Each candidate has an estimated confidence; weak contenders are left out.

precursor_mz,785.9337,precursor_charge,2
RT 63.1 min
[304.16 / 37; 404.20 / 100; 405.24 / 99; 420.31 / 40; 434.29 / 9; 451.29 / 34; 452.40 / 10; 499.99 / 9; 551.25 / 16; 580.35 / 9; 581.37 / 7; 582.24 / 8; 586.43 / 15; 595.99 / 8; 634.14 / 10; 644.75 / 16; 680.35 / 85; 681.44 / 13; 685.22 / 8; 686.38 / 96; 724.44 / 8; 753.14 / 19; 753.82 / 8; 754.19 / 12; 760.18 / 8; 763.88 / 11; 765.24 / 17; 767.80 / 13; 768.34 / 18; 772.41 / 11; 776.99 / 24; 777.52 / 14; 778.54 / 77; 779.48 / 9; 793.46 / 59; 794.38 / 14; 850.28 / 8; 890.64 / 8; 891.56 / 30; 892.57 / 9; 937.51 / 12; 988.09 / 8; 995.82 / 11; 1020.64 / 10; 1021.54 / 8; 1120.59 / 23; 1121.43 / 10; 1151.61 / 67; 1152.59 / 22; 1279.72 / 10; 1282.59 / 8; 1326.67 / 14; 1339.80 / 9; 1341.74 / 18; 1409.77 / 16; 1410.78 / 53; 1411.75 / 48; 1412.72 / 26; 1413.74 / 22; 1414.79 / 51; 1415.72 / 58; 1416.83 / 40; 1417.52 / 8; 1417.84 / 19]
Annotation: 420.31 is b1; 434.29 is y1-NH3; 451.29 is y1; 452.40 is y1 isotope; 551.25 is b2; 580.35 is y2; 680.35 is b3; 681.44 is y3; 776.99 is precursor-H2O^2; 778.54 is y4; 779.48 is y4 isotope; 793.46 is b4; 794.38 is b4 isotope; 890.64 is b5; 891.56 is y5; 892.57 is y5 isotope; 1020.64 is y6; 1120.59 is b7; 1121.43 is b7 isotope; 1151.61 is y7; 1152.59 is y7 isotope
Top hit: (tmtpro)-DMELPTEK(tmtpro)
Posterior probability: 0.99
Mods: a TMTpro tag on the N-terminus and a TMTpro tag on K8
Molecular formula: C56[13C]14H117N11[15N]4O22S
Theoretical neutral mass: 1569.8569 Da
Precursor error: -2.6 ppm
Backbone bonds with an ion: 7 of 7
Protein's organism: Homo sapiens
Neutral mass: 1569.853 Da

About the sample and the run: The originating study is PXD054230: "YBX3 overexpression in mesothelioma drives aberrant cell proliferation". The biological source of the sample is Homo sapiens. The sample: material: cultured cells; mixed conditions: mesothelioma patient-derived cell lines 7T, 8T, 13T and healthy primary control cells. The enzyme used for digestion was trypsin. These are CID spectra acquired on Orbitrap Fusion Lumos. Fragments were measured at unit resolution, so match them within 0.5 m/z.